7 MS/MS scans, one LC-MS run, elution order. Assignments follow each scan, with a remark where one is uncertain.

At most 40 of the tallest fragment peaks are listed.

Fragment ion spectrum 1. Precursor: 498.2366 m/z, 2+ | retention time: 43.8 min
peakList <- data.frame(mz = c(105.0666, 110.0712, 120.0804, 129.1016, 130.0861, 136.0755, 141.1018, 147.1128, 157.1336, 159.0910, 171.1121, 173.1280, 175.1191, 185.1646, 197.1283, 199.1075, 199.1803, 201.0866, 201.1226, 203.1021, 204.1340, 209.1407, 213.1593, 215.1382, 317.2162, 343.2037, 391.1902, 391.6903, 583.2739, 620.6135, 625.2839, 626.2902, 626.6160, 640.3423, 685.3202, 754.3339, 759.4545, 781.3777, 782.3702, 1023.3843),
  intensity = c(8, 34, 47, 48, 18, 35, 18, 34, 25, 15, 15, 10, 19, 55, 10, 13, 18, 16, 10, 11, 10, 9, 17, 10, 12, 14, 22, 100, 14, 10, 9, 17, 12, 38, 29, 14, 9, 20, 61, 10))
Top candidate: no peptide assigned

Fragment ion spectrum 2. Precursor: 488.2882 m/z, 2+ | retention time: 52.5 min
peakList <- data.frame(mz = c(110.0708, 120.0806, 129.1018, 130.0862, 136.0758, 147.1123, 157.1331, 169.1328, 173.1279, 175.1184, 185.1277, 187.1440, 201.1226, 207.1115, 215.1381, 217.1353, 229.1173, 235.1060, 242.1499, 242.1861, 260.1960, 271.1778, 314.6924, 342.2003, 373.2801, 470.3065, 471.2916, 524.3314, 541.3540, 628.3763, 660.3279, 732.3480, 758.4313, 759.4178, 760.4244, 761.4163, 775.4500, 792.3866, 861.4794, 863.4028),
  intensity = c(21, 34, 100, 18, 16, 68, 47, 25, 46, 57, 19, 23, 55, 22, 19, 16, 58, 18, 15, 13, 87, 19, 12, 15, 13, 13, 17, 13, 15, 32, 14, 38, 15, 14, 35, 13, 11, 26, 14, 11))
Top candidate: none found

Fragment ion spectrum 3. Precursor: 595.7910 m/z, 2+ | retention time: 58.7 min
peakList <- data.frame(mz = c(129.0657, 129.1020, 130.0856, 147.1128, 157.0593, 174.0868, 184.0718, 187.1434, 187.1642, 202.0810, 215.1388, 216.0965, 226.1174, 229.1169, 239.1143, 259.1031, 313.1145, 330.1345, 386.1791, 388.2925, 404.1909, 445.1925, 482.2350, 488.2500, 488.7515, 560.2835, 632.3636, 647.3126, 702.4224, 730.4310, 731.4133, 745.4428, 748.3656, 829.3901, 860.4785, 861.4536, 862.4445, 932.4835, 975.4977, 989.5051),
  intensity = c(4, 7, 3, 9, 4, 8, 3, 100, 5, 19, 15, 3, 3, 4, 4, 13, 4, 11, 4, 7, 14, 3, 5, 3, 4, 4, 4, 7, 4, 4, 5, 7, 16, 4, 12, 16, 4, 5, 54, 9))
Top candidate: unidentified
Some peaks fit a peptide that may have been co-isolated: TIDDLEDKLK (2+), giving y1 147.1128, b2 215.1388, y3 388.2925, b4 445.1925, y5 632.3636, y6 745.4428, y7 860.4785, y8 975.4977

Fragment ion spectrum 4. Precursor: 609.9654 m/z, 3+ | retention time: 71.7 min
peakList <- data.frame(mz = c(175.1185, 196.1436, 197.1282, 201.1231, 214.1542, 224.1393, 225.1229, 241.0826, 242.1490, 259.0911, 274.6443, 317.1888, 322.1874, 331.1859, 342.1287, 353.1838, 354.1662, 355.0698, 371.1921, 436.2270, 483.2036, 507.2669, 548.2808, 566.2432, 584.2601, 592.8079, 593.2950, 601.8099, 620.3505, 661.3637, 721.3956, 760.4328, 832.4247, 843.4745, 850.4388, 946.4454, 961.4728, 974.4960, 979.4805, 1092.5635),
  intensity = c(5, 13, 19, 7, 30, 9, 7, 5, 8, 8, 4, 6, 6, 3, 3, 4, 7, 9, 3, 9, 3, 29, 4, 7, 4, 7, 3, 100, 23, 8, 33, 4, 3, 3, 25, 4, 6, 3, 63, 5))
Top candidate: no confident match
Some peaks fit a peptide that may have been co-isolated: QIEETLANFR (2+), giving y1 175.1185, b2 242.1490, y2 322.1874, b3 371.1921, y3 436.2270, y4 507.2669, y5 620.3505, y6 721.3956, y7 850.4388, y8 979.4805, y9 1092.5635

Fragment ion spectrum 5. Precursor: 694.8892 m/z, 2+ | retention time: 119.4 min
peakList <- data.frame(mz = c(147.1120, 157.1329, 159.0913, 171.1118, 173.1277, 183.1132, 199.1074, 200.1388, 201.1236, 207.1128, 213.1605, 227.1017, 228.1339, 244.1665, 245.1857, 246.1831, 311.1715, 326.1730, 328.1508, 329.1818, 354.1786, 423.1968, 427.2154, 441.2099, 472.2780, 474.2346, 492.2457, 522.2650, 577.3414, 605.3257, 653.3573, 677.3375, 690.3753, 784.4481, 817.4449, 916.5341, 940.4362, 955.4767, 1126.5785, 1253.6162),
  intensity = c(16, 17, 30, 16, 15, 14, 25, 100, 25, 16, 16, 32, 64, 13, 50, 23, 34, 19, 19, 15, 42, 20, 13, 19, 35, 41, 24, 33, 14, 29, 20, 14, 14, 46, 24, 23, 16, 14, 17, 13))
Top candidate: unknown

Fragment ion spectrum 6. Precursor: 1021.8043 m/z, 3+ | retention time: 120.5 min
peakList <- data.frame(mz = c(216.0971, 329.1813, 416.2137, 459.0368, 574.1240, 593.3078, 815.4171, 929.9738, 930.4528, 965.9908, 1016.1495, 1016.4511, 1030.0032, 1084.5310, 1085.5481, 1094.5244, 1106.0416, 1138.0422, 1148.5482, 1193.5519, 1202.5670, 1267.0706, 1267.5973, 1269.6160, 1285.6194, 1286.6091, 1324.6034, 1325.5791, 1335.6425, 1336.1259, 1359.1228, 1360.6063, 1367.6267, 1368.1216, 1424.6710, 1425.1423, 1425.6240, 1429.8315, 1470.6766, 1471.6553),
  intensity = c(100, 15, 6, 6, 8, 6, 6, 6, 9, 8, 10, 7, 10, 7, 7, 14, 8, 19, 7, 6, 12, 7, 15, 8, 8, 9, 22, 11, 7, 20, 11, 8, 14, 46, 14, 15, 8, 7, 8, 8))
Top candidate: no confident match

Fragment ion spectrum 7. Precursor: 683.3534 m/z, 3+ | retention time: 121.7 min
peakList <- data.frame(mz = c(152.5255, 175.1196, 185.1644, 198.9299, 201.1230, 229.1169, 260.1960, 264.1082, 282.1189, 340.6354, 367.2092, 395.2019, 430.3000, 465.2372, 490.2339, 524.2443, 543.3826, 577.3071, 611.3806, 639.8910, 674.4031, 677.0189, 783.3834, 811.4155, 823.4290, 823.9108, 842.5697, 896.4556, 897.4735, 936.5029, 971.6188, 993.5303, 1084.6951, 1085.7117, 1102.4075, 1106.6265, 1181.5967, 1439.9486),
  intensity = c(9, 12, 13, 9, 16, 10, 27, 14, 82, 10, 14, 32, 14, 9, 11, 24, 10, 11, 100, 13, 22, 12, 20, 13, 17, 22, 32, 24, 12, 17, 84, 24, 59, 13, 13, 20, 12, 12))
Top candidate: unidentified

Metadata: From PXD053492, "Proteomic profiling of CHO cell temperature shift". Sample source (organism): Cricetulus griseus. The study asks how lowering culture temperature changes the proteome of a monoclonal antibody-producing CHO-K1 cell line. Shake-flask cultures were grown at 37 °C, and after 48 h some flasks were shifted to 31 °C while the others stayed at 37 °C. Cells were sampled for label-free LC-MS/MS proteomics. Experimental condition: strain: CHO-K1 (monoclonal antibody producing); material: cells; medium: SFM-II; treatment: temperature shift to 31 °C. The peptides result from digestion with trypsin. The mass spectrometer used was Orbitrap Eclipse, with HCD as the fragmentation method.